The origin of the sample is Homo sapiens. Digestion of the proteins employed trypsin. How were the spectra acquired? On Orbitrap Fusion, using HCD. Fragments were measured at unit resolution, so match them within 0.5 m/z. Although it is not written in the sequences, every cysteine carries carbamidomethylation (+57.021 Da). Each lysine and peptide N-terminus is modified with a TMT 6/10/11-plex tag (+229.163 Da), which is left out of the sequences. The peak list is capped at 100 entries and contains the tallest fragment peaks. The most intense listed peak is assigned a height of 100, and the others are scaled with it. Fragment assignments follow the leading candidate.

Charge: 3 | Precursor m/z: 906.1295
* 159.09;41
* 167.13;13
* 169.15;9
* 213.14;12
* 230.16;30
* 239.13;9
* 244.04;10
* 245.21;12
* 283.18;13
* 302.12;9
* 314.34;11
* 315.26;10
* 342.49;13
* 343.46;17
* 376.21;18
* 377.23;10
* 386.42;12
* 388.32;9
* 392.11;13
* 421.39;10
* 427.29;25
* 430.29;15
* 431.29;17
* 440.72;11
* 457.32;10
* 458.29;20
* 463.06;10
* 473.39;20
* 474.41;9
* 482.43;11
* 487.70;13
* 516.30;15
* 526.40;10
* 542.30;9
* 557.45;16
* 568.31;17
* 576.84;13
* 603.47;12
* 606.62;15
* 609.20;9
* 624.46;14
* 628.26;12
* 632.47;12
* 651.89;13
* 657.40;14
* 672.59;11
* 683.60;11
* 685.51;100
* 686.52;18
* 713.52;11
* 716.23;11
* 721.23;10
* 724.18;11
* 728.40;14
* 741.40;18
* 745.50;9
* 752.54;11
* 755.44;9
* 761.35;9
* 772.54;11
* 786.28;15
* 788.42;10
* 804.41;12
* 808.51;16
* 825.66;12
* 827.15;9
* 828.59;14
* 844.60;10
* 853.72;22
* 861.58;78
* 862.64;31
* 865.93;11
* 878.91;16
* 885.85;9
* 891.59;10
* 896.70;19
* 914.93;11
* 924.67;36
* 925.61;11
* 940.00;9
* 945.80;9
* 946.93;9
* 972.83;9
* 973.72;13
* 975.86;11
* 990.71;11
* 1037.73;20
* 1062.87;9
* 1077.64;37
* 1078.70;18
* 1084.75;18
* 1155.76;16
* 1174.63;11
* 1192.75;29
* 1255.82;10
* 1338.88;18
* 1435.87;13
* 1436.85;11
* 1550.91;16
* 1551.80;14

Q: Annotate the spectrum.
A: 516.30 = y4 | 861.58 = y7 +PFT | 990.71 = y8 +E | 1077.64 = y9 +S | 1192.75 = y10 +D | 1435.87 = y12 +GW | 1550.91 = y13 +D | 458.29 = b2 +LD | 557.45 = b3 +V | 685.51 = b4 +Q | 924.67 = b7 +PAA | 1037.73 = b8 +L | 1338.88 = b11 +EDG | 844.60 = y7-NH3 | 1174.63 = y10-H2O | 343.46 = b1 or b4++ | 159.09 = immonium W | 686.52 = b4 isotope | 862.64 = y7 isotope | 925.61 = b7 isotope | 1078.70 = y9 isotope | 1436.85 = y12 isotope | 1551.80 = y13 isotope

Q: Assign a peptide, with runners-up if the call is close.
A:
* LDVQPAALEDGWDSEPFTLVER [0.99]

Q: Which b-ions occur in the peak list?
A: b2, b3, b4, b7, b8 and b11.

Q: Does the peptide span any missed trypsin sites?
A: None.